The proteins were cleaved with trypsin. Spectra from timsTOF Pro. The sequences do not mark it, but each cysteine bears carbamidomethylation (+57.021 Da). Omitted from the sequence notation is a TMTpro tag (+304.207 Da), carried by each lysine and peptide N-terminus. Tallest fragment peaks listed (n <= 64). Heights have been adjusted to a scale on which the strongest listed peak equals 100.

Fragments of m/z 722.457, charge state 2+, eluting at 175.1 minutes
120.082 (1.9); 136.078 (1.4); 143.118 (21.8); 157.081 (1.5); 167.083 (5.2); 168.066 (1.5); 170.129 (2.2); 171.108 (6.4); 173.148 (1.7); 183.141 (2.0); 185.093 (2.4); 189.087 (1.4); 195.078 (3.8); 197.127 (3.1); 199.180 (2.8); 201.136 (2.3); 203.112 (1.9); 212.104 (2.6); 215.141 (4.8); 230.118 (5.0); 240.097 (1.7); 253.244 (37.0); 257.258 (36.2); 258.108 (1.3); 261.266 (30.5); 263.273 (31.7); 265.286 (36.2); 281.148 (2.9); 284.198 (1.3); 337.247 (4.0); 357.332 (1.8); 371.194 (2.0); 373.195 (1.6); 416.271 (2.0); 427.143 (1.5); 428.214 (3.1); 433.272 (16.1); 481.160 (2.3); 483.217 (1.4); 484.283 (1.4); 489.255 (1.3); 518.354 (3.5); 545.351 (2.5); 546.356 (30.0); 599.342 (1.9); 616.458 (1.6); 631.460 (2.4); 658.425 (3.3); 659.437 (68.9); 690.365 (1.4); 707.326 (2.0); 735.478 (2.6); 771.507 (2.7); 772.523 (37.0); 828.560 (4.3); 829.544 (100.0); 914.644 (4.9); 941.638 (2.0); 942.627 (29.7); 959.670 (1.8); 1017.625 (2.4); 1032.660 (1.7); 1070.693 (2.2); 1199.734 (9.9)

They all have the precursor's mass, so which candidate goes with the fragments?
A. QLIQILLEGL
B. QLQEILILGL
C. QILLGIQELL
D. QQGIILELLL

It is C, QILLGIQELL. Matched fragment ions of the b and y series: 3 for A, 2 for B, 8 for C and 2 for D.

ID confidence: 0.99
Fragment ions: 829.54 [b5]; 659.44 [b3]; 772.52 [b4]; 546.36 [b2]; 942.63 [b6]; 433.27 [b1]; 1199.73 [b8]; 428.21 [int(GIQE)]; 1070.69 [b7]; 371.19 [int(IQE)]; 240.10 [int(QE-18)]; 258.11 [int(QE)]; 284.20 [int(LLG)]